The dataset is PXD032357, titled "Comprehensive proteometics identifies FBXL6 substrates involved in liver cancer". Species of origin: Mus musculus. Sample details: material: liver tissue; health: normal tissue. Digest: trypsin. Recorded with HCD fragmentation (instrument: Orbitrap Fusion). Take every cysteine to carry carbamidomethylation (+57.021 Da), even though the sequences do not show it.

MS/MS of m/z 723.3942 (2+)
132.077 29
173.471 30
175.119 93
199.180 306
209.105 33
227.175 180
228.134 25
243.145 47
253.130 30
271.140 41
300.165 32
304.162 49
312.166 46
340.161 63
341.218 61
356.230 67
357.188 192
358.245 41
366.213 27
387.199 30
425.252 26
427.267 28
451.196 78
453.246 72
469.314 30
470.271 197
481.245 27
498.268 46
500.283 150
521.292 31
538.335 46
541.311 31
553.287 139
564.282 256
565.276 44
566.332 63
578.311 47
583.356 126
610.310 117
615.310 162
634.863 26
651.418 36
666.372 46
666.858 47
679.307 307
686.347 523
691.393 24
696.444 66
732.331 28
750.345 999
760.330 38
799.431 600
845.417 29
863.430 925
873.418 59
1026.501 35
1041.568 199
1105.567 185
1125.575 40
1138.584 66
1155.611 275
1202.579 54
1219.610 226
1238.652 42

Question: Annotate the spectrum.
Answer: 175.119 y1 | 304.162 y2 | 451.196 y3 | 564.282 y4 | 679.307 y5 | 340.161 y5 2+ | 750.345 y6 | 863.430 y7 | 1105.567 y8 | 553.287 y8 2+ | 1219.610 y9 | 610.310 y9 2+ | 227.175 b2 | 341.218 b3 | 583.356 b4 | 696.444 b5 | 387.199 y3-CH4SO | 500.283 y4-CH4SO | 615.310 y5-CH4SO | 686.347 y6-CH4SO | 732.331 y6-H2O | 799.431 y7-CH4SO | 845.417 y7-H2O | 1041.568 y8-CH4SO | 521.292 y8-CH4SO 2+ | 1155.611 y9-CH4SO | 1202.579 y9-NH3 | 578.311 y9-CH4SO 2+ | 566.332 b4-NH3 | 199.180 a2 | 691.393 parent-CH4SO 2+ | 228.134 internal LN | 356.230 internal K[GG]L | 357.188 internal NK[GG] | 427.267 internal K[GG]LA | 470.271 internal LNK[GG] | 541.311 internal NK[GG]LA

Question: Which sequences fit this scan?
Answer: LLNK[GG]LADLM[Oxidation]ER
P(correct): 99%

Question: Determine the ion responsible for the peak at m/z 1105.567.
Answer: Identity of m/z 1105.567: y8 - the last 8 residues (KLADLMER), charge 1+.

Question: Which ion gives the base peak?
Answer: Peak m/z 750.345 -> y6: the last 6 residues (ADLMER), charge 1+.

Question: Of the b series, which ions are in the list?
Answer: b2, b3, b4 and b5.

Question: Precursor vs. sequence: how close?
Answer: Error in ppm: +2.1 (calculated m/z 723.3927).